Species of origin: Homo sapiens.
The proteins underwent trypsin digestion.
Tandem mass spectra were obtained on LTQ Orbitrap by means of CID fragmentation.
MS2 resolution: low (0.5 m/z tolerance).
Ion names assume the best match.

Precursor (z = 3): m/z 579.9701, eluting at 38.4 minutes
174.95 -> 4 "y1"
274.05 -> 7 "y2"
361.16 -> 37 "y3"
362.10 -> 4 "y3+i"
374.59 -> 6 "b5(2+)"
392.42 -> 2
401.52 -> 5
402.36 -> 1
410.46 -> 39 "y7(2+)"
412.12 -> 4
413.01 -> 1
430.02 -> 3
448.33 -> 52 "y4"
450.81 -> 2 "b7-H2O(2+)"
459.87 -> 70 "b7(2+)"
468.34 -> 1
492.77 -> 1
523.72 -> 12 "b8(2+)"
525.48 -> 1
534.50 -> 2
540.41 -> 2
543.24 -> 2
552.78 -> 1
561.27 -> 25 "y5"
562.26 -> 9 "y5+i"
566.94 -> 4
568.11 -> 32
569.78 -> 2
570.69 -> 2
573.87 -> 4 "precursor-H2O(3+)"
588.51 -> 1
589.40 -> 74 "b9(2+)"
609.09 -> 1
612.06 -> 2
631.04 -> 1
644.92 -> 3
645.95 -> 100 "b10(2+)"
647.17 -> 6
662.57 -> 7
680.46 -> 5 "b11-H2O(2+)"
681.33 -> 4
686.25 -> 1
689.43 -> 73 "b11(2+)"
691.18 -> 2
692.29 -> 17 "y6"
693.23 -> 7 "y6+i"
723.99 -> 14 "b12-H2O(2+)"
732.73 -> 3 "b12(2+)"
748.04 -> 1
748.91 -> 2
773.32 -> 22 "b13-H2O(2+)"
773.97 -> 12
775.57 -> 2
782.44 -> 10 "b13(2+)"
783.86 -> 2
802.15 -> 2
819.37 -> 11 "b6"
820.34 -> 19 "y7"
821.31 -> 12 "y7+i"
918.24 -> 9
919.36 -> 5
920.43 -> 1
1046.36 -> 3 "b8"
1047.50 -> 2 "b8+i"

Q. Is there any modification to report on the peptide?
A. Yes, a TMT 6/10/11-plex tag on the N-terminus.

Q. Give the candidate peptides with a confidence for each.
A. (tmt)-SSSQEAVQMLSSVR 0.99

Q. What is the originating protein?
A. Tetratricopeptide repeat protein 27 (TTC27, Q6P3X3), residues 779 to 792.

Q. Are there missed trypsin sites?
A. Zero missed sites.